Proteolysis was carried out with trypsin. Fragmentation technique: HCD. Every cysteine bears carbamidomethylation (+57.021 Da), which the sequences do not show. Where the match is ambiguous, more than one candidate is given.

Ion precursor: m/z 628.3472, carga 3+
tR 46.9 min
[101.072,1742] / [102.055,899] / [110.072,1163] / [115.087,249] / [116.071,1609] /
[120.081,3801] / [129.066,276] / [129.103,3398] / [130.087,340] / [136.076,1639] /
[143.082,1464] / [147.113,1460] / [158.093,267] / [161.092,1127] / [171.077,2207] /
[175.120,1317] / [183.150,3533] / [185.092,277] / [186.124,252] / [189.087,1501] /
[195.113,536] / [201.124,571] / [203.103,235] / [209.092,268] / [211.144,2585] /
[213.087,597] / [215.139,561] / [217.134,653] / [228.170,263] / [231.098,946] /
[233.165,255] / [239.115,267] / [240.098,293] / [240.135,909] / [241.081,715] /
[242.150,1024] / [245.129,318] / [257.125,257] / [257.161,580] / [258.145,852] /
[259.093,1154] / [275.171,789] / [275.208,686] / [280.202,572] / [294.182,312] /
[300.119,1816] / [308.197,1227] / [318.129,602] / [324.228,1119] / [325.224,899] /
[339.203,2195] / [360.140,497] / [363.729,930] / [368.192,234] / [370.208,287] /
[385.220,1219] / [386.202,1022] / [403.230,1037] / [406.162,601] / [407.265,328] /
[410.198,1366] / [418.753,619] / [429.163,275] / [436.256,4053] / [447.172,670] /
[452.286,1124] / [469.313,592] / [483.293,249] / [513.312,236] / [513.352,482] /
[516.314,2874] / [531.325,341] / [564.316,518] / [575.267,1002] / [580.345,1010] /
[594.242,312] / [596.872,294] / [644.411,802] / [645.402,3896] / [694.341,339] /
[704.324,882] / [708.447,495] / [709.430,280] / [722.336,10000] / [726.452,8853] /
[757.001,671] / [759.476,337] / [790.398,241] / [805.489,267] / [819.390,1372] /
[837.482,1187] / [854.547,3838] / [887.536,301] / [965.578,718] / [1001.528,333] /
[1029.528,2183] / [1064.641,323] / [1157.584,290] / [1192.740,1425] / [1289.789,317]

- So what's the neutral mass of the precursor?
  From (m/z − 1.00728) × 3 we get 1882.020 Da.

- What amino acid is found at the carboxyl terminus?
  Lysine [K].

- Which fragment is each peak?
  m/z 101.072: Q immonium
m/z 102.055: E immonium
m/z 120.081: F immonium
m/z 129.103: y1-H2O
m/z 130.087: y1-NH3
m/z 147.113: y1
m/z 161.092: a2
m/z 171.077: b2-H2O
m/z 189.087: b2
m/z 275.208: y2
m/z 300.119: b3-H2O
m/z 308.197: internal PPL
m/z 318.129: b3
m/z 324.228: internal PIL
m/z 339.203: internal PLQ
m/z 360.140: internal TEE
m/z 370.208: internal LQQ
m/z 385.220: internal QQK
m/z 406.162: internal EEF
m/z 429.163: b4-H2O
m/z 436.256: internal PPLQ
m/z 447.172: b4
m/z 452.286: internal LQPI
m/z 483.293: y8-NH3^2
m/z 513.312: y4-H2O
m/z 531.325: y4
m/z 580.345: internal PILQQ
m/z 594.242: b5
m/z 596.872: y10^2
m/z 644.411: y5
m/z 645.402: y11^2
m/z 854.547: y7
m/z 965.578: y8-NH3
m/z 1192.740: y10
m/z 1289.789: y11

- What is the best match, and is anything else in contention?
  1. STEEFPPLQPILQQKK (prob. 99%)

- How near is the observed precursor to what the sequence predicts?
  A theoretical m/z of 628.3473 puts the error at -0.1 ppm.

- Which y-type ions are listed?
  y1, y2, y4, y5, y7, y10 and y11.

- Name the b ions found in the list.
  b2, b3, b4 and b5.